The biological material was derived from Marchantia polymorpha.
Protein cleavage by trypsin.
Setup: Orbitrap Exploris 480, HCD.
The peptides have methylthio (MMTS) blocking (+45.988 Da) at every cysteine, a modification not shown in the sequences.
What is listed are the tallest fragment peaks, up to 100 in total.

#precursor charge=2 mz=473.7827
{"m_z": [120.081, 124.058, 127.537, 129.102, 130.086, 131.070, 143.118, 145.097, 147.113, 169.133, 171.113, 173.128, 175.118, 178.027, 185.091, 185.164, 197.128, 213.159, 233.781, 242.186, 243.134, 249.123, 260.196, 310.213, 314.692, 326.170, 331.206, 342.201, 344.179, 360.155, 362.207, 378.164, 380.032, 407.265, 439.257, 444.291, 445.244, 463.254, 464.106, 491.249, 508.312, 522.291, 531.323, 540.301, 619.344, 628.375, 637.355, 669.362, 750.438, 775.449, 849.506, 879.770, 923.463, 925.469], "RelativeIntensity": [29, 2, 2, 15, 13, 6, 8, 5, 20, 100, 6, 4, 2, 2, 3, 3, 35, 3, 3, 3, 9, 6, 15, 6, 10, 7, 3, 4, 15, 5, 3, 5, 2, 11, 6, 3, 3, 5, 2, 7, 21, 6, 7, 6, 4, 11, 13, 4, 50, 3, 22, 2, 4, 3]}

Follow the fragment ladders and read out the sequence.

The precursor has m/z 473.7827 and charge 2+, which gives a neutral mass of 945.551 Da.

Here is the y series, read from the C-terminus and starting from water plus a proton (19.018):
y1 147.113: +128.095 = K
y2 260.196: +113.083 = L/I
y3 407.265: +147.069 = F
y4 508.312: +101.047 = T
y5 637.355: +129.043 = E
y6 750.438: +113.083 = L/I
y7 849.506: +99.068 = V
Remainder from the last y ion to MH+: 97.05 = P

b ions, from the N-terminus, starting at a proton (1.007):
b2 197.128: +196.121 = a gap consistent with P + V
b3 310.213: +113.085 = L/I
b4 439.257: +129.044 = E
b5 540.301: +101.044 = T
Last b -> MH+ - H2O (whole peptide): 388.25 = an unassigned stretch

PVIETFLK is the matched peptide, and its calculated mass is 945.554 Da. Note that the steps do not separate L from I.

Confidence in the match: almost certain
Ion assignments: imm(F) at 120.081; y1-H2O at 129.102; y1-NH3 at 130.086; y1 at 147.113; a2 at 169.133; internal VI-CO at 185.164; b2 at 197.128; internal VI at 213.159; y2-H2O at 242.186; internal IE at 243.134; internal TF at 249.123; y2 at 260.196; b3 at 310.213; internal IET-H2O at 326.170; internal VIE at 342.201; internal IET at 344.179; internal ETF-H2O at 360.155; internal TFL at 362.207; internal ETF at 378.164; y3 at 407.265; b4 at 439.257; internal IETF at 491.249; y4 at 508.312; b5-H2O at 522.291; b5 at 540.301; y5-H2O at 619.344; y5 at 637.355; b6-H2O at 669.362; y6 at 750.438; y7 at 849.506